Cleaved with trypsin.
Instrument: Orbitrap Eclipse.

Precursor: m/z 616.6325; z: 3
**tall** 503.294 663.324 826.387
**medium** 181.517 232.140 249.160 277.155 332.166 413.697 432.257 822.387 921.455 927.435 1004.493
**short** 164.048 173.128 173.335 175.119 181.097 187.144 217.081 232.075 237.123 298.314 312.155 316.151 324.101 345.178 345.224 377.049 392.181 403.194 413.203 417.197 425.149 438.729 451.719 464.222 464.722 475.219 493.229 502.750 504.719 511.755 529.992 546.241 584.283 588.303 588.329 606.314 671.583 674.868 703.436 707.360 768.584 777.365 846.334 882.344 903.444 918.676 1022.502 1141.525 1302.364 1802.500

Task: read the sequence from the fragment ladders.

The precursor ion (m/z 616.6325, charge 3+) has a neutral mass of 1846.876 Da.

y series | from C-terminus | start H2O + H+ (19.018):
y1 175.119: +156.101 = R
y2 232.140: +57.021 = G
y3 345.224: +113.084 = L/I
y4 432.257: +87.033 = S
y5 503.294: +71.037 = A
y6 663.324: +160.030 = C(+57.02)
y7 826.387: +163.063 = Y
y8 927.435: +101.048 = T
y10 1141.525: +214.090 = a gap, perhaps D + V
What is left from the last y ion to MH+: 706.36 = unidentified residues

b ladder from the N-terminus, baseline proton = 1.007:
b2 277.155: +276.148 = a gap, perhaps L/I + Y
b3 392.181: +115.026 = D
b4 493.229: +101.048 = T
b5 606.314: +113.085 = L/I
b6 707.360: +101.046 = T
b7 822.387: +115.027 = D
b8 921.455: +99.068 = V
b9 1022.502: +101.047 = T

Putting the steps together: (276.148 Da)DTLTDVTYC(cam)ASLGR. This is not a full sequence. Read L as L or I.

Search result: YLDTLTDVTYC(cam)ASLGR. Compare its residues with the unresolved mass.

Gap 276.148 -> YL (276.147)
Total: 1846.877 Da calculated, 1846.876 Da from the precursor.

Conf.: near certain
Explained peaks: 175.119 [y_1], 217.081 [int(DT)], 232.075 [int(C(cam)A)], 232.140 [y_2], 249.160 [a_2], 277.155 [b_2], 316.151 [int(TDV)], 324.101 [int(YC(cam))], 332.166 [y_6^2+], 345.224 [y_3], 392.181 [b_3], 413.697 [y_7^2+], 417.197 [int(TDVT)], 425.149 [int(TYC(cam))], 432.257 [y_4], 464.222 [y_8^2+], 464.722 [y_8^2+ iso1], 475.219 [b_4-H2O], 493.229 [b_4], 503.294 [y_5], 588.303 [b_5-H2O], 606.314 [b_5], 663.324 [y_6], 707.360 [b_6], 777.365 [y_14-H2O^2+], 822.387 [b_7], 826.387 [y_7], 903.444 [b_8-H2O], 921.455 [b_8], 927.435 [y_8], 1004.493 [b_9-H2O], 1022.502 [b_9], 1141.525 [y_10]